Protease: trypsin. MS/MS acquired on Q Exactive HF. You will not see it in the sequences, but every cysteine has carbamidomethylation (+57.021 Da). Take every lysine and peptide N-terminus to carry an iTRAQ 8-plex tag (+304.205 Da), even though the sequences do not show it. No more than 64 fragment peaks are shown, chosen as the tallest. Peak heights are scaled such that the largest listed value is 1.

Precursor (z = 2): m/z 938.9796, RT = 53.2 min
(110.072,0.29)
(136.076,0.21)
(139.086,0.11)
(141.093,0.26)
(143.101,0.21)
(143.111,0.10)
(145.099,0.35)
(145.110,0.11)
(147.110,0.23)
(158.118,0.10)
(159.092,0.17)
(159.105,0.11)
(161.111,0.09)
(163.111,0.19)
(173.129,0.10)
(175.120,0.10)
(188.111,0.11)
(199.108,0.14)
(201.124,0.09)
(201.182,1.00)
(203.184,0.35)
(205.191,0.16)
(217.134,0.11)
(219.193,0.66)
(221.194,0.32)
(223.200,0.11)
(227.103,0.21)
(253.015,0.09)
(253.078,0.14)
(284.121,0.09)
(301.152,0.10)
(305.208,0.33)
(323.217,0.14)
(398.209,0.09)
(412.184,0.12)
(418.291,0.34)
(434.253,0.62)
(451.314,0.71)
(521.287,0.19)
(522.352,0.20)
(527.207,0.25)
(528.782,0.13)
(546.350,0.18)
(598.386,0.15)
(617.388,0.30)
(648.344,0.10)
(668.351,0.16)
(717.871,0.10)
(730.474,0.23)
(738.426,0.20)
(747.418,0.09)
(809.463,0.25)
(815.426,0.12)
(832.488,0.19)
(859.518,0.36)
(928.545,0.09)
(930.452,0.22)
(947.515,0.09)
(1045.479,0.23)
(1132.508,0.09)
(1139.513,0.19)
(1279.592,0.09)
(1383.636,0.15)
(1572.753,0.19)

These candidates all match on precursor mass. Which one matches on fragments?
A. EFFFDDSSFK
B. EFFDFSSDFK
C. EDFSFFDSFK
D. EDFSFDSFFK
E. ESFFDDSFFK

Candidate E, ESFFDDSFFK. b and y ions matched: 4 for A, 4 for B, 6 for C, 9 for D and 12 for E.

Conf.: secure
Peak labels: 434.25 (b1); 451.31 (y1); 521.29 (b2); 598.39 (y2); 668.35 (b3); 815.43 (b4); 832.49 (y4); 930.45 (b5); 947.52 (y5); 1045.48 (b6); 1132.51 (b7); 1279.59 (b8)